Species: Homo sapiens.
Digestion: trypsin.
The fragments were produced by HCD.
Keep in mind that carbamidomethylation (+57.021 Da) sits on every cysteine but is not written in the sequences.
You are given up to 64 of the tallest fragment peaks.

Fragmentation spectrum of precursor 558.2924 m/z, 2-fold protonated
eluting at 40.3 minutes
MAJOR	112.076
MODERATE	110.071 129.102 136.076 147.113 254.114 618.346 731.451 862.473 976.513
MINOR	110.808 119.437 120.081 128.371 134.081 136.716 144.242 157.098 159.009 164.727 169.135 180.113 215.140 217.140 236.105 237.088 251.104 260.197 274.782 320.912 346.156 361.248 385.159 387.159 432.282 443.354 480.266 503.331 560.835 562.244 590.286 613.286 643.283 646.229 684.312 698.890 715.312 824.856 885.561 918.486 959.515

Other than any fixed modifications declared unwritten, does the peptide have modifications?
Yes. Modification list: acetylation on the N-terminus.

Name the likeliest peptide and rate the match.
1) [+42.0106]-PNMIDAATLK | 0.99

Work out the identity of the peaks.
112.08 → a1
129.10 → y1-H2O
147.11 → y1
215.14 → internal TL
236.11 → b2-H2O
237.09 → b2-NH3
254.11 → b2
260.20 → y2
361.25 → y3
385.16 → b3
432.28 → y4
618.35 → y6
684.31 → b6
862.47 → y8
976.51 → y9

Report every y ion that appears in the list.
y1, y2, y3, y4, y6, y8 and y9.

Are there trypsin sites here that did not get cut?
Zero missed sites.

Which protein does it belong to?
Fibrinogen gamma chain (FGG, P02679), residues 102 to 111.

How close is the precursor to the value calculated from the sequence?
Computed m/z 558.2919, giving +0.9 ppm error.